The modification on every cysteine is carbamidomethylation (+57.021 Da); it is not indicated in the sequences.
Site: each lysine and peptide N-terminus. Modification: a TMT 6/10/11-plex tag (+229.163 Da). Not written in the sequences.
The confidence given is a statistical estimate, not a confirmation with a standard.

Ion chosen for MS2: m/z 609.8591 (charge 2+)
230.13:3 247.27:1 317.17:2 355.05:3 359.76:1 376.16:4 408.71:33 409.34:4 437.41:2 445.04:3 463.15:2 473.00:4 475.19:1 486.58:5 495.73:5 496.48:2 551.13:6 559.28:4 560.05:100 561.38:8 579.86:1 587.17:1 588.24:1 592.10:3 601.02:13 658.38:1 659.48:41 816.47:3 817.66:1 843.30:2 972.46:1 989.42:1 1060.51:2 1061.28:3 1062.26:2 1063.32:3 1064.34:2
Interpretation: SQDPSVK [0.85]; alternatively anything else [0.15]
Explained intensity: 59%; Bond coverage: 3 of 6; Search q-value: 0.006; Residues whose order the peaks leave open: S1-Q2, P4-V6
What each peak is: y1 = 376.16, b2 = 445.04, b3 = 560.05, precursor-H2O++ = 601.02, y4 = 659.48, b6 = 843.30

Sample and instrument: Species in the dataset: Homo sapiens and Mus musculus. Conditions of this sample: material: hippocampus; tmt channels: Ubqln2 knockout and wild type littermates mixed; method: TMT10-plex SPS-MS3, Orbitrap Fusion; fraction: 12. enzyme=trypsin. Precursors were fragmented using CID. Fragments were measured at unit resolution, so match them within 0.5 m/z.